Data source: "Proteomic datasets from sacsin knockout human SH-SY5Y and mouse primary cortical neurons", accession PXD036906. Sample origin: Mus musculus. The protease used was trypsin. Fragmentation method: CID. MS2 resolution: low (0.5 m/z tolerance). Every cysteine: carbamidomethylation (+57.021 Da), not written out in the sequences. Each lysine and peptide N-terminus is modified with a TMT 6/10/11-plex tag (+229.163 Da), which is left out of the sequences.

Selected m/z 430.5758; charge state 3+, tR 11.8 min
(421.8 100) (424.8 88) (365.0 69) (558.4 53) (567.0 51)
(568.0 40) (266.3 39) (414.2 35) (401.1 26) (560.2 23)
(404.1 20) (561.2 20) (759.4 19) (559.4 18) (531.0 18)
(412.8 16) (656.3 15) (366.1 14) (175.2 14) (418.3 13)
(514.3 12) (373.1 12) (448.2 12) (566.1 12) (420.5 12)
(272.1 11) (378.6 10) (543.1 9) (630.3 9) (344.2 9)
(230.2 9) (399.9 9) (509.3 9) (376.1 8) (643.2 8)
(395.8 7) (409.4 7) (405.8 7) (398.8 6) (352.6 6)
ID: NSQAEISRR
Posterior probability: 99%
Alternative assignments: none
Chemical formula: C49[13C]4H93N18[15N]O18
Precursor mass error: +0.4 ppm
Backbone bonds with an ion: 5 of 8
Organism: Mus musculus
Residues whose order the peaks leave open: S2-A4, S7-R8
Labelled peaks: 175.2 y1; 418.3 y3; 266.3 y4++; 344.2 b1; 630.3 b4; 759.4 b5; 558.4 b8++; 424.8 parent-H2O+++